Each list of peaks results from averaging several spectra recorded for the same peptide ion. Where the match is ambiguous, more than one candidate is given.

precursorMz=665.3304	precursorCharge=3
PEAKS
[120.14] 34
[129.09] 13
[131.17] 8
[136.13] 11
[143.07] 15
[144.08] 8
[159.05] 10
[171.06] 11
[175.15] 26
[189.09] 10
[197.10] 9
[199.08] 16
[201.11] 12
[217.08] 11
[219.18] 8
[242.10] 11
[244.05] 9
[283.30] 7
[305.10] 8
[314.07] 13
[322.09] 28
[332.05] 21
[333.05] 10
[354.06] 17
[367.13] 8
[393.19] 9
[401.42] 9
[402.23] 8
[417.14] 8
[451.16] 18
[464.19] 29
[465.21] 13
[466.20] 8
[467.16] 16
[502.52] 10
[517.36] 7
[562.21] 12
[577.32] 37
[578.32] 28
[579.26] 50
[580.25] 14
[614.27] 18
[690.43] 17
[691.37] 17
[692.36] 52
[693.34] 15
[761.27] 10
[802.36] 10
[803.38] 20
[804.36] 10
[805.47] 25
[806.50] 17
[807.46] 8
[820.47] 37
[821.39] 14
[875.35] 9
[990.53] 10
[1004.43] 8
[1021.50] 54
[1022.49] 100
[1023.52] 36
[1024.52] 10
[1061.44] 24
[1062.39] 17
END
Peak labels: 175.15: y1 +R, 322.09: y2 +F, 451.16: y3 +E, 579.26: y4 +Q, 692.36: y5 +I, 820.47: y6 +Q, 990.53: y8 +GL, 217.08: b2 +TD, 354.06: b3 +H, 467.16: b4 +L, 614.27: b5 +F, 761.27: b6 +F, 875.35: b8 +GG, 1004.43: b9 +E, 1061.44: b10 +G, 305.10: y2-NH3, 562.21: y4-NH3, 802.36: y6-H2O, 803.38: y6-NH3, 199.08: b2-H2O, 189.09: a2, 120.14: F immonium, 580.25: y4 isotope, 693.34: y5 isotope, 804.36: y6-NH3 isotope, 821.39: y6 isotope, 1062.39: b10 isotope
Peptide matches:
1) TDHLFFGGEGLQIQEFR (confidence 99%)
Chemical formula: C91H132N24O27 | Calculated mass: 1992.9694 Da | Intensity explained: 45%

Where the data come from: Sample species: Zea mays. Fragmented using HCD. Fragment m/z values are accurate only to about 0.5.